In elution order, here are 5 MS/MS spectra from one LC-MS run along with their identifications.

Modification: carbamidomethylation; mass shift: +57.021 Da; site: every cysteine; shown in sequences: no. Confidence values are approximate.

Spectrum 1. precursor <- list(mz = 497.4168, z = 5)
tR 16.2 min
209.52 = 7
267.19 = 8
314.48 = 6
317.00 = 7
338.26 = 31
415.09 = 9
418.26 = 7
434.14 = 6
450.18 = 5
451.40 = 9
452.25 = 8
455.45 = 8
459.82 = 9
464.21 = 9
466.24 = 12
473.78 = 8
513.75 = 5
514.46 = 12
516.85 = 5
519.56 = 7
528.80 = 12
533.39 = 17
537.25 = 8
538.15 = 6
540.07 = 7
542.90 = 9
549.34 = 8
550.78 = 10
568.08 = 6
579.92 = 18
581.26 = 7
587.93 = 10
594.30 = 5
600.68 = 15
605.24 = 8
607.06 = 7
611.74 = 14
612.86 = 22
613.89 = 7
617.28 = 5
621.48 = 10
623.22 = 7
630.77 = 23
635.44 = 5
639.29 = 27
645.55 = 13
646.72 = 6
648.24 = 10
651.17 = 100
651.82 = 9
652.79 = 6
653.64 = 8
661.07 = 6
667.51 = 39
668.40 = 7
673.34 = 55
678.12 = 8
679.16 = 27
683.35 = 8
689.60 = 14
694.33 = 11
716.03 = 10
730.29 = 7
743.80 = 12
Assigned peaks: 338.26 y_2 | 466.24 y_3 | 579.92 y_14^3 | 651.17 y_16^3 | 689.60 y_17^3 | 418.26 b_3 | 533.39 b_4 | 267.19 b_4^2 | 648.24 b_5 | 673.34 b_17^3 | 730.29 b_6-17
Best match: RCTDDVRPQDCYHGAGEQYR, probability 0.95
Mods: only the fixed ones
Precursor error: -1.1 ppm
Stretches of unproven order: R1-T3, R7-E17, Y19-R20

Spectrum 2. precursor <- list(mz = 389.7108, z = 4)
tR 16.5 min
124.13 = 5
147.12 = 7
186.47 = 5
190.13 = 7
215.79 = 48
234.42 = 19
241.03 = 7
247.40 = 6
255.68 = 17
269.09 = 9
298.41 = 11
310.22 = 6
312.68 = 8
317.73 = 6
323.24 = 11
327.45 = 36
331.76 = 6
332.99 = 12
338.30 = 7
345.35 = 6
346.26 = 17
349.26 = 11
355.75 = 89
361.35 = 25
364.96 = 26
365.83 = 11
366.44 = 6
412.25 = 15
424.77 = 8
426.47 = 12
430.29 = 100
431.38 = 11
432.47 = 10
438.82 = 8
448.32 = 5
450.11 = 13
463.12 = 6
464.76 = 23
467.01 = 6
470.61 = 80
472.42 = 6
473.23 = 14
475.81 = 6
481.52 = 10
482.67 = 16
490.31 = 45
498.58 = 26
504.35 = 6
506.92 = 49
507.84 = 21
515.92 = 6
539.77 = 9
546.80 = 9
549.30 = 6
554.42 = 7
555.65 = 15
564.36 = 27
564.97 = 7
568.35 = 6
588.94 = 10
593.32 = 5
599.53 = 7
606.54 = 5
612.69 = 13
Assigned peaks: 147.12 y_1 | 430.29 y_4 | 215.79 y_4^2 | 364.96 b_6^2 | 450.11 b_8^2 | 506.92 b_9^2 | 612.69 b_11^2 | 412.25 y_4-18 or b_7-18^2 | 470.61 y_13^3 or b_13^3 | 431.38 y_4 isotope
Best match: FSHVEKLGNNPVSK, probability 0.95
Mods: none
Precursor error: -0.9 ppm
Stretches of unproven order: F1-K6, L7-G8, V12-S13

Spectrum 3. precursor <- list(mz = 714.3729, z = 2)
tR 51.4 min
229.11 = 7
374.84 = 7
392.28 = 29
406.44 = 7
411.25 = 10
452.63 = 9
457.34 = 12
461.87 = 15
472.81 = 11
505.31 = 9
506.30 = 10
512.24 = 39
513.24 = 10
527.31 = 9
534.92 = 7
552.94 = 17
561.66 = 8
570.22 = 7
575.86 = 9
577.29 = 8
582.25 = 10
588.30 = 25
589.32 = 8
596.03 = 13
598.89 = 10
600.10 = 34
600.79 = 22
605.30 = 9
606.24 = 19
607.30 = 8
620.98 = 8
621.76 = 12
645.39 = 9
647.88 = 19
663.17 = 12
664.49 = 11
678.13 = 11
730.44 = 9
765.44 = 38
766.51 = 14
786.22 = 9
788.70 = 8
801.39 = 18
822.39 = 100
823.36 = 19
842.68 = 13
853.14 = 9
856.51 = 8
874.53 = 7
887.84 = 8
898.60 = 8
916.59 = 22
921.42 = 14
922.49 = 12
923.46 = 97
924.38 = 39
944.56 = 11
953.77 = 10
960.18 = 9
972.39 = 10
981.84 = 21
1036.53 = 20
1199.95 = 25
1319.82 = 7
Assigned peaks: 411.25 y_3 | 512.24 y_4 | 765.44 y_7 | 822.39 y_8 | 923.46 y_9 | 1036.53 y_10 | 600.10 y_11^2 | 229.11 b_2 | 392.28 b_3 | 505.31 b_4 | 606.24 b_5 | 663.17 b_6 | 916.59 b_9 | 588.30 b_5-18 | 645.39 b_6-18 | 898.60 b_9-18 | 513.24 y_4 isotope | 589.32 b_5-18 isotope | 607.30 b_5 isotope | 766.51 y_7 isotope | 823.36 y_8 isotope | 924.38 y_9 isotope
Best match: VEYITGPGVTTYK, probability 0.99
Mods: none
Precursor error: -2.2 ppm
Stretches of unproven order: V1-E2, P7-V9, T11-K13

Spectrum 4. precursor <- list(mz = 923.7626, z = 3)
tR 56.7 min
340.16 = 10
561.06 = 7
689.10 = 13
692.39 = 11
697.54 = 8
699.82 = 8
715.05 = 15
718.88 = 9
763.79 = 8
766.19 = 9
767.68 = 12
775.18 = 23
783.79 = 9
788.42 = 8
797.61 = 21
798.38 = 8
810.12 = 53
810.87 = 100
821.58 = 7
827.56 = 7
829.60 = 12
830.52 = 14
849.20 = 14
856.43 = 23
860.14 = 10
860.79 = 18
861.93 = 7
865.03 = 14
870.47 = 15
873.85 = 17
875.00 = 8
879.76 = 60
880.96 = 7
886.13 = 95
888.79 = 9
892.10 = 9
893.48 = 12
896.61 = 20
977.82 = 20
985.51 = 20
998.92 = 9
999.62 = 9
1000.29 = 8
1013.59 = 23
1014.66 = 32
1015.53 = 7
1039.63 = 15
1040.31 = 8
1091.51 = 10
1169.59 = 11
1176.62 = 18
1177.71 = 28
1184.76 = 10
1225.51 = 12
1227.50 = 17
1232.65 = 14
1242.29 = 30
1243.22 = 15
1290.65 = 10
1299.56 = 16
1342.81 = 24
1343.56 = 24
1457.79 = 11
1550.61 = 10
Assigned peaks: 692.39 y_5 | 829.60 y_6 | 1013.59 y_8 | 1176.62 y_9 | 998.92 y_16^2 | 1299.56 y_20^2 | 985.51 b_8 | 1227.50 b_10 | 1342.81 b_11 | 797.61 b_13^2 | 1039.63 b_17^2 | 788.42 b_13-18^2 | 1232.65 b_20-18^2
Best match: DGREWEIVNQDNHYSPHFQEIR, probability 0.90
Mods: none
Precursor error: -1.1 ppm
Stretches of unproven order: D1-G2, R3-E6, I7-V8, N9-Q10, N12-H13, S15-P16, F18-R22

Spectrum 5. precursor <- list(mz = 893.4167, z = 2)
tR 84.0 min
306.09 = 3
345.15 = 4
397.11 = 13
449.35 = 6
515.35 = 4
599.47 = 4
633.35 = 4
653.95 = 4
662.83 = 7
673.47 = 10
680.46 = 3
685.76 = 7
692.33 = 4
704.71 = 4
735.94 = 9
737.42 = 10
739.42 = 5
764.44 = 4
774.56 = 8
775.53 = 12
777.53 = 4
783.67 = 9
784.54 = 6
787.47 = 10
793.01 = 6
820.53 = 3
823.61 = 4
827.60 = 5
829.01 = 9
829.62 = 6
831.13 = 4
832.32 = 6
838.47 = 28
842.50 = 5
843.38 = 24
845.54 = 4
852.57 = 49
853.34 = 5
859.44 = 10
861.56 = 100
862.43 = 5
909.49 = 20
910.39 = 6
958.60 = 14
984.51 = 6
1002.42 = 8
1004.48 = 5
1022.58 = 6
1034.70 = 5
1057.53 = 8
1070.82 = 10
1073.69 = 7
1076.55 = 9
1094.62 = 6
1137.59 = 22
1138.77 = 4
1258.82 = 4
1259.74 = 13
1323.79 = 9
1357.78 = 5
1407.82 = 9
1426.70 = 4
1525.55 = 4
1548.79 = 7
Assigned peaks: 680.46 y_5 | 737.42 y_6 | 838.47 y_7 | 909.49 y_8 | 1022.58 y_9 | 1137.59 y_10 | 1323.79 y_11 | 735.94 y_12^2 | 829.01 y_13^2 | 764.44 b_5 | 1004.48 y_9-18 | 859.44 b_6-18 | 910.39 y_8 isotope | 1138.77 y_10 isotope
Best match: EWFWDLATGTM[+15.9949]KER, probability 0.99
Mods: oxidation on M11
Precursor error: -0.2 ppm
Stretches of unproven order: T10-R14

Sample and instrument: Species sampled: Homo sapiens. Sample details: material: blood plasma, immunodepleted of 14 abundant proteins. The sample was digested using trypsin. Acquisition details: instrument LTQ Orbitrap Elite, fragmentation CID. Expect fragment mass errors of up to 0.5 m/z.